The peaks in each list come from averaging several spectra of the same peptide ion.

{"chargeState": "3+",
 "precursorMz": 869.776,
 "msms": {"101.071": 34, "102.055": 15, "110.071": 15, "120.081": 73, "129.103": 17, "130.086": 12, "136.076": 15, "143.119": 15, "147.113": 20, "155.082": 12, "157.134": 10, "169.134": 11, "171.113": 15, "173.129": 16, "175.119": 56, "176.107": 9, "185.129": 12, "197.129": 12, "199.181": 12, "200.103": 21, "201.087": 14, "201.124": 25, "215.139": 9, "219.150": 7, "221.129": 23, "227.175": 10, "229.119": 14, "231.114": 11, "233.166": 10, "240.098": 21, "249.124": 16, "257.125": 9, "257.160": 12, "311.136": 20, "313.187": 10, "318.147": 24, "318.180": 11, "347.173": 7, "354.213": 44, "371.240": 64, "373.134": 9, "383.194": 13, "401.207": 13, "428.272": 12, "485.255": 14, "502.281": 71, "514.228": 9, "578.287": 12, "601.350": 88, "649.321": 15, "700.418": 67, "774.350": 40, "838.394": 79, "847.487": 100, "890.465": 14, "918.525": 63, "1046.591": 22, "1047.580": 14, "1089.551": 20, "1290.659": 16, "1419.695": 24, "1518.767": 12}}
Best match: FTSLEALQQAVEDEQAFVVMPVR
How sure: 99%
Other possibilities: none close
Calculated mass: 2606.3050 Da; Intensity explained: 77%; Bond coverage: 15 of 22; Source protein: Protein SseB (sseB, P0AFZ1); Residues: 69-91
Identified fragments: y1 (175.12), y3 (371.24), y4 (502.28), y5 (601.35), y6 (700.42), y7 (847.49), y8 (918.53), y9 (1046.59), y11 (1290.66), y12 (1419.70), y13 (1518.77), b2 (249.12), b5 (578.29), b6 (649.32), b8 (890.47), b10 (1089.55), y2-NH3 (257.16), y3-NH3 (354.21), y4-NH3 (485.26), b2-H2O (231.11), b3-H2O (318.15), a2 (221.13), AV-CO internal (143.12), AL-CO internal (157.13), PV-CO internal (169.13), AV internal (171.11), SL-CO internal (173.13), AL internal (185.13), PV internal (197.13), QA internal (200.10), EA internal (201.09), SL internal (201.12), VE internal (229.12), QQ internal (257.13), ALQ internal (313.19), AFV internal (318.18), QAF internal (347.17), DEQ internal (373.13), SLEA internal (401.21), imm Q (101.07), imm E (102.06), imm F (120.08), y9 13C (1047.58)

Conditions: Derived from Escherichia coli. MS/MS fragmentation: HCD.